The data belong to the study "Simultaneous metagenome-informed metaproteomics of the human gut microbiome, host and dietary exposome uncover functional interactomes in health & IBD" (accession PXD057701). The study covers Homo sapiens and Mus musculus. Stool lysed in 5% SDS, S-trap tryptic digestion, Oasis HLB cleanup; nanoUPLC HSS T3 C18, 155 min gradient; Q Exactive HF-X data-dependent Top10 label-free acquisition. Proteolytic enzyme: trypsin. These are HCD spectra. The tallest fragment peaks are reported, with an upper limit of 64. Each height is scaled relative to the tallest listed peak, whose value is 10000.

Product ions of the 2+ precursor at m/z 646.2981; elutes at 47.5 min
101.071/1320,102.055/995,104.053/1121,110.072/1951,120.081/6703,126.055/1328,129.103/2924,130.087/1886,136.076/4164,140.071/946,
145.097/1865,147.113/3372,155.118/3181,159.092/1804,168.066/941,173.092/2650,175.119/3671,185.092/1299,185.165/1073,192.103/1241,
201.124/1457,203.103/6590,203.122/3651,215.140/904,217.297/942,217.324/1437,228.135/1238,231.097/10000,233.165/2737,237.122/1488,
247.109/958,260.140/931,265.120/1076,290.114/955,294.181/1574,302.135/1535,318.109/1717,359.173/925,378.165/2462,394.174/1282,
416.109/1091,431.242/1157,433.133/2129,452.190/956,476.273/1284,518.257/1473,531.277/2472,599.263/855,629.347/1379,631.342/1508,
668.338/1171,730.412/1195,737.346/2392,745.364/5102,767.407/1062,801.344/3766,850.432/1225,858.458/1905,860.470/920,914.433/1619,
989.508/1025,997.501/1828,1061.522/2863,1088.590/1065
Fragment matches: y1+ (147.113), y2+ (294.181), y7+ (801.344), y8+ (914.433), b2+ (231.097), b3+ (378.165), y1-H2O+ (129.103), y1-NH3+ (130.087), y7-CH4SO+ (737.346), y8-CH4SO+ (850.432), y9-CH4SO+ (997.501), a2+ (203.103), imm(E) (102.055), imm(M) (104.053), imm(F) (120.081)
Peptide call: TEFISSM(ox)EGFK (near certain, 99%)
Modified residues: oxidation on M7
Theoretical neutral mass: 1290.5802 Da
Bonds covered: 5 of 10
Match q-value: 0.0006
Protein: Gamma-glutamyl hydrolase (Ggh, Q9Z0L8)
Position in protein: 224-234
Organism: Mus musculus
Residues the ladder does not order: T1-E2, S5-G9